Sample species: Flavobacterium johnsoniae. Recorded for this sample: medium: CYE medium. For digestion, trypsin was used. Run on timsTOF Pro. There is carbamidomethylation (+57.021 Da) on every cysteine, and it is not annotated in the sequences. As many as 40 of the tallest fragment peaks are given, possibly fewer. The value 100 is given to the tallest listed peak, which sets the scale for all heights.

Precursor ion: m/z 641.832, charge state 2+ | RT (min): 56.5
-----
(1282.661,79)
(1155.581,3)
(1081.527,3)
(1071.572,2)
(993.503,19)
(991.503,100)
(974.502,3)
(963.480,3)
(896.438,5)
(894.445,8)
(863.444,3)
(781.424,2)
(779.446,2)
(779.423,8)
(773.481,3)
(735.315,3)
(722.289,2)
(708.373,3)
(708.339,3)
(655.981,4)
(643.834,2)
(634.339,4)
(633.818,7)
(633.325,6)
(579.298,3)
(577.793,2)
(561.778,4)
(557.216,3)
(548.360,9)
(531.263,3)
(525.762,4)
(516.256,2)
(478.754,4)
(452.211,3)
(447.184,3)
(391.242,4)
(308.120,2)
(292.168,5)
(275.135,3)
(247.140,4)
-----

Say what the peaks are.
275.135 -> b2-NH3, 292.168 -> b2, 548.360 -> y4, 577.793 -> y9²⁺, 633.325 -> parent-NH3²⁺, 708.373 -> y5, 735.315 -> b6, 779.423 -> y6, 894.445 -> y7, 991.503 -> y8, 1282.661 -> parent

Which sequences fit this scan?
  KYPDACLLFR | 99%

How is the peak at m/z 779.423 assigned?
m/z 779.423 is labelled y6, which refers to the last 6 residues (ACLLFR), charge 1+.